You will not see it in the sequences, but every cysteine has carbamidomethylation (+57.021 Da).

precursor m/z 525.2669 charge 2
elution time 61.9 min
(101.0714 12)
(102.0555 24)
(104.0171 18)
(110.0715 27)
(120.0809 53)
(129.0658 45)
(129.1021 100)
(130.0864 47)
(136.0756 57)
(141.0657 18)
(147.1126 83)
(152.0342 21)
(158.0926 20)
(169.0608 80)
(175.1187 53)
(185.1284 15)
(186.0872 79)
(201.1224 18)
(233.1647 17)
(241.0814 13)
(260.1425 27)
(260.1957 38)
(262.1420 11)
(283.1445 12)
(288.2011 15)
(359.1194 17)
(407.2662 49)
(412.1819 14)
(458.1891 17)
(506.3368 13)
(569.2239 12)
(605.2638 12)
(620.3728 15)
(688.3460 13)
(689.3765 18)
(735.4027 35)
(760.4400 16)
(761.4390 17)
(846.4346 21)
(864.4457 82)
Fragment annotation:
y1 147.1126
y2 260.1957
y3 407.2662
y4 506.3368
y5 620.3728
y6 735.4027
y7 864.4457
b2 186.0872
y1-H2O 129.1021
y1-NH3 130.0864
y7-H2O 846.4346
b2-NH3 169.0608
a2 158.0926
int(EDN) 359.1194
int(EDNV) 458.1891
immonium Q 101.0714
immonium E 102.0555
immonium F 120.0809
Interpretation: GQEDNVFIK, probability 99%
PTMs: none; Elemental formula: C46H72N12O16; Explained intensity: 63%; Backbone bonds with an ion: 7 of 8; Protein match: Sucrase-isomaltase, intestinal (Mgam2-ps, A0A571BDS5); Protein positions: 1296-1304; Organism: Mus musculus; Order taken from the database: G1-Q2

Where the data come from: The sample was prepared from Mus musculus. Conditions of this sample: genotype: wild type; material: intestine; extract: integral membrane fraction (carbonate-extracted); time: adult. Protein digestion was performed with trypsin.